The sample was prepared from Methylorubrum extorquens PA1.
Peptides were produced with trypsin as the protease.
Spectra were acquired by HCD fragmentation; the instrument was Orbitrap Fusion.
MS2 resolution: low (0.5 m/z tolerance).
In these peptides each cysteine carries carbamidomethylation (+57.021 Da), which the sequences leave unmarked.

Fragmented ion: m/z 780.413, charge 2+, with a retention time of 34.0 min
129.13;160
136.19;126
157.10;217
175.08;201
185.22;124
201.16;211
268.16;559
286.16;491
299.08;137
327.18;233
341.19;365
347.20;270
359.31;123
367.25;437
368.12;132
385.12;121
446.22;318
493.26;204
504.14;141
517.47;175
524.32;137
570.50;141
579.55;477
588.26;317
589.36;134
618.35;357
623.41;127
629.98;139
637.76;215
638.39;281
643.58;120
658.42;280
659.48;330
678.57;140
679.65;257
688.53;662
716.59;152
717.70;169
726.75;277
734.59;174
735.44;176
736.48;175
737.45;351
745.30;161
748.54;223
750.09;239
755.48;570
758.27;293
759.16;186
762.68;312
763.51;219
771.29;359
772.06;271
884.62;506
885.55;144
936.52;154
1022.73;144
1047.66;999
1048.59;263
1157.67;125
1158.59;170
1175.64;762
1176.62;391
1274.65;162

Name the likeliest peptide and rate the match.
ALTVQYEHTAVATR
Confidence in the match: very high, 99%

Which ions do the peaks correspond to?
136.19 = immonium Y; 157.10 = y1-H2O or a2; 175.08 = y1; 185.22 = b2; 268.16 = b3-H2O; 286.16 = b3; 347.20 = y3; 367.25 = b4-H2O; 368.12 = b4-H2O iso1; 446.22 = y4; 517.47 = y5; 524.32 = y9^2; 588.26 = y10^2; 618.35 = y6; 637.76 = y11^2; 658.42 = b6-H2O; 688.53 = y12^2; 755.48 = y7; 771.29 = precursor-H2O^2; 884.62 = y8; 885.55 = y8 iso1; 1047.66 = y9; 1048.59 = y9 iso1; 1158.59 = y10-NH3; 1175.64 = y10; 1176.62 = y10 iso1; 1274.65 = y11